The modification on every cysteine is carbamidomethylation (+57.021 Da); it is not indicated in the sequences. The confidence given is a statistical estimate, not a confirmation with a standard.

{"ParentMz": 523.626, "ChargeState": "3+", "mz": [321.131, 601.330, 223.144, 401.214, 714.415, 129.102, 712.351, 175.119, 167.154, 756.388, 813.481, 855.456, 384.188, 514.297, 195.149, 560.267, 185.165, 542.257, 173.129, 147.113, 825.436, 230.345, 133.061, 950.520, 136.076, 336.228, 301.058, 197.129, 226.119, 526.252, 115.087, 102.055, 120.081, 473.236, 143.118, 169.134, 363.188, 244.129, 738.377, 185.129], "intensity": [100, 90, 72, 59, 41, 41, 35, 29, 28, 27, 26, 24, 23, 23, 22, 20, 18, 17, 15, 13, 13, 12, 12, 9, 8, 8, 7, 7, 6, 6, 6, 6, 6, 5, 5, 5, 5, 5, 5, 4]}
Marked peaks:
102.055 Imm-E
169.134 int. PV-CO
175.119 y1
197.129 int. PV
226.119 b2-H2O
244.129 b2
384.188 b4-H2O
401.214 y3
473.236 b5
514.297 y4
542.257 b6-H2O
560.267 b6
601.330 y5
714.415 y6
738.377 b8-H2O
756.388 b8
813.481 y7
855.456 b9
Peptide: DKSAASPVVISIPER (confidence 99%)
Share of listed intensity explained: 48%; Cleavages seen: 9 of 14; Source protein: Protein SON (Son, Q9QX47); Species: Mus musculus; Observed mass: 1567.856 Da

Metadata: The sample analysed here came from Mus musculus. The proteins underwent trypsin digestion. Spectra were acquired on Q Exactive HF. Fragments with a clear isotope pattern were recalculated as singly charged ions.